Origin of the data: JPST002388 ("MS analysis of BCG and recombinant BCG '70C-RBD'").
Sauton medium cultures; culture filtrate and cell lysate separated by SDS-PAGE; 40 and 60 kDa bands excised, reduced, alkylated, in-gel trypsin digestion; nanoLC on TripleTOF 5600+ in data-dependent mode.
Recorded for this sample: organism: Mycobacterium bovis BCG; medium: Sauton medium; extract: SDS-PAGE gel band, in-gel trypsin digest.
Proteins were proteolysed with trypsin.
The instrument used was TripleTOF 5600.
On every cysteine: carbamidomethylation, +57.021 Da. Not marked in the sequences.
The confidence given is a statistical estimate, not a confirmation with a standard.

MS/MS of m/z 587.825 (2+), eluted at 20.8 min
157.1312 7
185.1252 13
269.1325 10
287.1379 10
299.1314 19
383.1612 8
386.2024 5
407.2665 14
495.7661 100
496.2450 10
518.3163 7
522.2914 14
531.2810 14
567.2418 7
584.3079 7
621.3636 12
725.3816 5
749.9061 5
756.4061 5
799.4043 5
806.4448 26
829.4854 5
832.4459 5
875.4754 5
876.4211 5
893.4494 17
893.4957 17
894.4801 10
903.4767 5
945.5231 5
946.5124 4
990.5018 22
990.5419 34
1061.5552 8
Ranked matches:
1. LAPSNAVDLFK (high)
Mods: none
Elemental formula: C54H87N13O16
Calculated mass: 1173.6394 Da
Matched intensity: 56%
Observed mass: 1173.635 Da
Residues whose order the peaks leave open: P3-S4, N5-A6, L9-K11
Fragment assignments:
ion	m/z
a2	157.1312
b2	185.1252
y3	407.2665
y9(2+)	495.7661
y4	522.2914
y10(2+)	531.2810
y5	621.3636
y7	806.4448
y8-H2O	875.4754
y9	990.5419
y10	1061.5552